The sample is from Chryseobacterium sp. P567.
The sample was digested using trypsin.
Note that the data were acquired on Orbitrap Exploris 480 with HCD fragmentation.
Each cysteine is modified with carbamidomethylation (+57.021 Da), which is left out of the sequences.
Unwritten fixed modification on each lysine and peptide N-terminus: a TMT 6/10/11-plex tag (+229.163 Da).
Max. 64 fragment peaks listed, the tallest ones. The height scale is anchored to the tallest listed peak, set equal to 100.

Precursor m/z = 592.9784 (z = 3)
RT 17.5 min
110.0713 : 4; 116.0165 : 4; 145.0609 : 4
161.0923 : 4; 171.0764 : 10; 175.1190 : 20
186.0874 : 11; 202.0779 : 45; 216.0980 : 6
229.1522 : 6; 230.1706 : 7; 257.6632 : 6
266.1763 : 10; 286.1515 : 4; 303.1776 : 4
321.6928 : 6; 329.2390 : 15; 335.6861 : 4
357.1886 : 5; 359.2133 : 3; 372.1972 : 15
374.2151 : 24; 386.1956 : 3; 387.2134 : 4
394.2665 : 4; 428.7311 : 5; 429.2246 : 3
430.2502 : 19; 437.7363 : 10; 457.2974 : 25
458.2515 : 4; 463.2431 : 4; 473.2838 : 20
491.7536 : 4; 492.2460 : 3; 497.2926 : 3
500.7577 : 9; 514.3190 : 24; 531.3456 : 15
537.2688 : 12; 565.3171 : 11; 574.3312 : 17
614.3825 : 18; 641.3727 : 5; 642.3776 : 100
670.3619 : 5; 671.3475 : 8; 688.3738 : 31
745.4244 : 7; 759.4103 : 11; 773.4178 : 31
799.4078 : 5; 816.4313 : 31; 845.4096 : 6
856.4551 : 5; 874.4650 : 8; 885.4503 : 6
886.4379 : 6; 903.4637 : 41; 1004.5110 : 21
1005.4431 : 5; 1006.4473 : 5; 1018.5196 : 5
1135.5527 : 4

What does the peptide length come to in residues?
Residues: 15.

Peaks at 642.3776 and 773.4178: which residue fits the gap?
Taking the difference yields 131.0402, in agreement with methionine (M), residue mass 131.0405.

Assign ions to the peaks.
175.1190 [y1 +R] | 303.1776 [y2 +Q] | 374.2151 [y3 +A] | 473.2838 [y4 +V] | 574.3312 [y5 +T] | 688.3738 [y6 +N] | 759.4103 [y7 +A] | 816.4313 [y8 +G] | 903.4637 [y9 +S] | 1004.5110 [y10 +T] | 1135.5527 [y11 +M] | 329.2390 [b1 +V] | 457.2974 [b2 +Q] | 514.3190 [b3 +G] | 642.3776 [b4 +Q] | 773.4178 [b5 +M] | 874.4650 [b6 +T] | 1018.5196 [b8 +SG] | 286.1515 [y2-NH3] | 357.1886 [y3-NH3] | 670.3619 [y6-H2O] | 671.3475 [y6-NH3] | 335.6861 [y6-H2O^2] | 799.4078 [y8-NH3] | 885.4503 [y9-H2O] | 886.4379 [y9-NH3] | 497.2926 [b3-NH3] | 856.4551 [b6-H2O] | 614.3825 [a4] | 745.4244 [a5] | 145.0609 [SG internal] | 186.0874 [QG internal] | 216.0980 [NT internal] | 230.1706 [cleaved tag]

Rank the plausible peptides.
VQGQMTSGANTVAQR
Confidence in the match: 0.99

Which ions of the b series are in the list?
b1, b2, b3, b4, b5, b6 and b8.

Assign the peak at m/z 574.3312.
m/z 574.3312 = y5; the last 5 residues (TVAQR), charge 1+.